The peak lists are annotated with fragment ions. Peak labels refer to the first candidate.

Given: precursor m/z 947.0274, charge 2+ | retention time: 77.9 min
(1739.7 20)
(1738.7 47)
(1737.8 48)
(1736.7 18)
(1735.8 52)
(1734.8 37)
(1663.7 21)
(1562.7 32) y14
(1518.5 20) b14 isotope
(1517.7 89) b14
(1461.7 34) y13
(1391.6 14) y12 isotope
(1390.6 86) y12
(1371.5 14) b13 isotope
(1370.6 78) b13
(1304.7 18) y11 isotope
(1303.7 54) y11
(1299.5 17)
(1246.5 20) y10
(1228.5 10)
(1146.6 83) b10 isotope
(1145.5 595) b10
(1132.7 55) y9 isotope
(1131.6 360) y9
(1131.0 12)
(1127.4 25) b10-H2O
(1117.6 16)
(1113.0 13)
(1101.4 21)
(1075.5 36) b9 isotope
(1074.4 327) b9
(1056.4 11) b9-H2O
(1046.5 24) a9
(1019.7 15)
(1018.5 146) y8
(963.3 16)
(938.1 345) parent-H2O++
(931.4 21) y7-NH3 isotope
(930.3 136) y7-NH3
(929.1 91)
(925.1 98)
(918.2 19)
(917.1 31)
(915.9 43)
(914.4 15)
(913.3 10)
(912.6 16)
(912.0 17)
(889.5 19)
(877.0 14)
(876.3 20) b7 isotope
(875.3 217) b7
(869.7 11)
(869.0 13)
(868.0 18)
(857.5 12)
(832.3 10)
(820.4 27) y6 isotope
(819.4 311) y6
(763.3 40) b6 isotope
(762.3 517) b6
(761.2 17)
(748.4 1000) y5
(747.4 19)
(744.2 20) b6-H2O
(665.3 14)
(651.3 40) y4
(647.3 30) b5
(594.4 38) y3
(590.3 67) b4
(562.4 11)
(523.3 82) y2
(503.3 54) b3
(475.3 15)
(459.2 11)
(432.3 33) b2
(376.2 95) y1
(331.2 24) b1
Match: [TMT6plex]-TTASGDLAQAPGAFK[TMT6plex] (confidence 0.99)
Precursor mass error: -0.4 ppm; Share of listed intensity explained: 86%; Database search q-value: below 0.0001; Protein match: Microtubule-associated protein (Map2, G3UZJ2); Position in protein: 24-38; Taxon: Mus musculus

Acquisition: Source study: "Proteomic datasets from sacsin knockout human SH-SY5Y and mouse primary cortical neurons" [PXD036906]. The sample comes from Mus musculus. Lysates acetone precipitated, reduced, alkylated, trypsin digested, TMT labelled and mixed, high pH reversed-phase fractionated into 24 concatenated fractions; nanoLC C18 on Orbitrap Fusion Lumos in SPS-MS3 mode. Protease: trypsin. The experiment used CID for fragmentation. Fragment tolerance: 0.5 m/z.